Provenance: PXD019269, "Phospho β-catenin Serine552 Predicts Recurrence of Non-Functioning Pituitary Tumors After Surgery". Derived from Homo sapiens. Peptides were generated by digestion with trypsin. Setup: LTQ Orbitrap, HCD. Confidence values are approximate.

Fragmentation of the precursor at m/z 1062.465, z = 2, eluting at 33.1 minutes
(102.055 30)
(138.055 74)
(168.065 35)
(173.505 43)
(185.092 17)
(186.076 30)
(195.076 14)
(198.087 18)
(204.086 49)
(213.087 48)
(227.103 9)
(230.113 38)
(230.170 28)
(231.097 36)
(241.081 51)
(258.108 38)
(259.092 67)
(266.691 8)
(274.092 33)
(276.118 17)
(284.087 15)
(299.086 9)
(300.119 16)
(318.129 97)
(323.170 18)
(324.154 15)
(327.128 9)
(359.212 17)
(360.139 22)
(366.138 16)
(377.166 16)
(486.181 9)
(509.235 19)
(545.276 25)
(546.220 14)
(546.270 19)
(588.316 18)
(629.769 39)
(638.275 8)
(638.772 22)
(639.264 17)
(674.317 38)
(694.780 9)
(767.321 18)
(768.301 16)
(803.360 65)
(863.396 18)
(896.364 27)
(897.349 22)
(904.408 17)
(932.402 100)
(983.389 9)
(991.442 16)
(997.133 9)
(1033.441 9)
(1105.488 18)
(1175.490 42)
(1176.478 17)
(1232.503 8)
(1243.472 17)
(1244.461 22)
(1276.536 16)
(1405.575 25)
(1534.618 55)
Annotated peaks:
- 102.055: imm(E)
- 230.170: tag ion
- 300.119: y3-18
- 318.129: y3
- 546.220: y5
- 546.270: b3
- 863.396: b6
- 991.442: b7
- 1105.488: b8
Rank 1: [+229.1629]-SNDSTEQNLSDGTPMPDS
Certainty: fair